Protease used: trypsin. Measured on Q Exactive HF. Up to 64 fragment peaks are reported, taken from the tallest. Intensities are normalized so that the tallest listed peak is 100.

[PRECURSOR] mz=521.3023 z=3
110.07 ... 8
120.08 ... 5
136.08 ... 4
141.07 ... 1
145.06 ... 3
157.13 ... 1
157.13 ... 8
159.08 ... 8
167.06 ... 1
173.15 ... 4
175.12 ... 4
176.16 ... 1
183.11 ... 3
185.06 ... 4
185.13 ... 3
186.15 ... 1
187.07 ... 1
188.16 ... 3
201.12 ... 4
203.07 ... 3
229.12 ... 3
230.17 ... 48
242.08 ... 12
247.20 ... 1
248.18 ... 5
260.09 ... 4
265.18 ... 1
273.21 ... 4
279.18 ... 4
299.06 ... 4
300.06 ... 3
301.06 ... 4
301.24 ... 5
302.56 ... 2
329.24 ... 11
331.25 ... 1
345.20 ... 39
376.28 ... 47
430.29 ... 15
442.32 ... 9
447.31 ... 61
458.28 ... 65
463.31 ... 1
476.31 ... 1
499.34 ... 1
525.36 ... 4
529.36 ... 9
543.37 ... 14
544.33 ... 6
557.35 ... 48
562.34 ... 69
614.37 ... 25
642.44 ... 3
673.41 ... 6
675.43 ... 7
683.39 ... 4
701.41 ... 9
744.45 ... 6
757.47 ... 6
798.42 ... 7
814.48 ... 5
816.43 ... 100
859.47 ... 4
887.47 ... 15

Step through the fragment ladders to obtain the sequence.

Since the precursor at m/z 521.3023 has charge 3+, its neutral mass is 1560.885 Da.

Beginning at water plus a proton (19.018), read the y ions from the C-terminus:
y1 376.28: +357.26 = K(+229.16)
y2 447.31: +71.03 = A
y3 562.34: +115.03 = D
y4 675.43: +113.09 = L/I
Mass difference, last y ion to MH+: 886.46 = a gap (residues unknown)

b series from the N-terminal end, starting value H+ (1.007):
b1 345.20: +344.19 = D with the terminal +229.16
b2 458.28: +113.08 = L/I
b3 557.35: +99.07 = V
b4 614.37: +57.02 = G
b5 701.41: +87.04 = S
b6 816.43: +115.02 = D
b7 887.47: +71.04 = A

matched_peptide = (+229.16)-DLVGSDALDAK(+229.16); calculated_mass = 1560.876 Da. The mass differences alone cannot distinguish L from I.

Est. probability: 0.99
Fragment assignments:
145.06: internal GS
157.13: internal AL-CO
159.08: internal DA-CO
185.06: internal SD-H2O
185.13: internal AL
187.07: internal DA
201.12: internal LD-CO
203.07: internal SD
229.12: internal LD
230.17: tag ion
242.08: internal GSD-H2O
260.09: internal GSD
345.20: b1
376.28: y1
430.29: a2
447.31: y2
458.28: b2
529.36: a3
544.33: y3-H2O
557.35: b3
562.34: y3
614.37: b4
673.41: a5
675.43: y4
683.39: b5-H2O
701.41: b5
798.42: b6-H2O
816.43: b6
859.47: a7
887.47: b7